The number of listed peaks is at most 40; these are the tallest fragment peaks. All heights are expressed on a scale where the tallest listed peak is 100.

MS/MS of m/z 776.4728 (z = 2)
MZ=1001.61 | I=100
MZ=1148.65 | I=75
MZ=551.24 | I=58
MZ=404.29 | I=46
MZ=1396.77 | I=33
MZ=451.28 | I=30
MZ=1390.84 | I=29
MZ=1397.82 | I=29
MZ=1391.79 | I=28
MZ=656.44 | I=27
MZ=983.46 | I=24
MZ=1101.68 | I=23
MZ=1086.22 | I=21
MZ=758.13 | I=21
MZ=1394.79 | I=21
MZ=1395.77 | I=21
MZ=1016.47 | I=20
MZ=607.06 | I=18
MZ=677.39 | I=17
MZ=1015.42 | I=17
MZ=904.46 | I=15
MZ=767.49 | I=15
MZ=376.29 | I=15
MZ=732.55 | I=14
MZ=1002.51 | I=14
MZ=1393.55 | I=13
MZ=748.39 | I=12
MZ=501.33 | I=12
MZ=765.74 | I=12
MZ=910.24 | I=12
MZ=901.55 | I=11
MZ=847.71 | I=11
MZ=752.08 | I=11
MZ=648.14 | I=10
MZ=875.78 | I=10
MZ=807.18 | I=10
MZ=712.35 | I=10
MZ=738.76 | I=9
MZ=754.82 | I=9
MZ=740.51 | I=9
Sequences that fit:
#1 (+304.21)-VFPPNLEK(+304.21) [0.98]
Molecular formula: C61[13C]14H120N12[15N]4O18
Intensity explained: 45%
Backbone bonds with an ion: 4 of 7
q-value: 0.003
Species: Mus musculus
Fragment assignments:
* 451.28 = y1
* 904.46 = y5
* 1001.61 = y6
* 501.33 = y6^2+
* 1148.65 = y7
* 404.29 = b1
* 551.24 = b2
* 1101.68 = b7
* 376.29 = a1
* 767.49 = parent-18^2+
* 1002.51 = y6 iso1

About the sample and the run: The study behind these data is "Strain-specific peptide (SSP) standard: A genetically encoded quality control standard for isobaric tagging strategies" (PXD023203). Source organism: Mus musculus. Experimental condition: material: liver; mixed channels: liver from 8 mouse strains (129S1/SvImJ, A/J, C57BL/6J, CAST/EiJ, NOD/ShiLtJ, NZO/HlLtJ, PWK/PhJ, WSB/EiJ). Proteolysis: trypsin. Tandem mass spectra were obtained on Orbitrap Eclipse by means of CID fragmentation. Fragment tolerance: 0.5 m/z.